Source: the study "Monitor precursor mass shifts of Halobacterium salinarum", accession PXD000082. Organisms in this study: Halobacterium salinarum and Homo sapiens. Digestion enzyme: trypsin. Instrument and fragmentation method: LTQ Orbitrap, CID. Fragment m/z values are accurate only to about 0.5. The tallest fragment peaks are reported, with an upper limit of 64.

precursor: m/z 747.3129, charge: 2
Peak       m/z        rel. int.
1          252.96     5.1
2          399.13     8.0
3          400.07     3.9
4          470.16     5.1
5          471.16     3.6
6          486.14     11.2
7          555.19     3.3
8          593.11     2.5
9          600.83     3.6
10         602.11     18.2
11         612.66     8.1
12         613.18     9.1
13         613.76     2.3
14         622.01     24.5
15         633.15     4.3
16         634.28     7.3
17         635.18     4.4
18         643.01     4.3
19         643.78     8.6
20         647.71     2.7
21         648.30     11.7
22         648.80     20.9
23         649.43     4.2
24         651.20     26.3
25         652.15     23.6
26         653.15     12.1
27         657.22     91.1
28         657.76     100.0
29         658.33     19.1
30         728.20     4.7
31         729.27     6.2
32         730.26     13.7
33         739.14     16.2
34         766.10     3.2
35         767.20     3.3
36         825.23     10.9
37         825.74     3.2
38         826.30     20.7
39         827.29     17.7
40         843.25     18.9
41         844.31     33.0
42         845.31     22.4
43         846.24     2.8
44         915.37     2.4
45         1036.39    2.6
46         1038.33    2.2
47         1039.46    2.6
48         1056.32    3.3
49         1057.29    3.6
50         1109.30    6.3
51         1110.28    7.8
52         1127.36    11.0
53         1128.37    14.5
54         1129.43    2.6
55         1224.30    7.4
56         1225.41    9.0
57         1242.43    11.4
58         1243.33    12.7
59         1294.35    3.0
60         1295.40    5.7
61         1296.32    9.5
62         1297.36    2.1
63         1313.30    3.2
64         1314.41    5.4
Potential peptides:
1) EYANHIDPDADAY (prob. 0.99)
Mods: none; Formula: C65H88N16O25; Matched intensity: 27%; Backbone bonds with an ion: 4 of 12; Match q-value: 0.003; From protein: Metal-dependent carboxypeptidase (cxp, Q9HMB7); Organism: Halobacterium salinarum; Measured neutral mass: 1492.611 Da; Order not fixed by the main ion series: E1-I6, P8-D11
Fragment assignments: 252.96 -> y2 | 651.20 -> y6 | 728.20 -> b6 | 843.25 -> b7 | 657.22 -> b12 2+ | 633.15 -> y6-H2O | 825.23 -> b7-H2O | 826.30 -> b7-NH3 | 1038.33 -> b9-NH3 | 1295.40 -> b12-NH3 | 739.14 -> parent-NH3 2+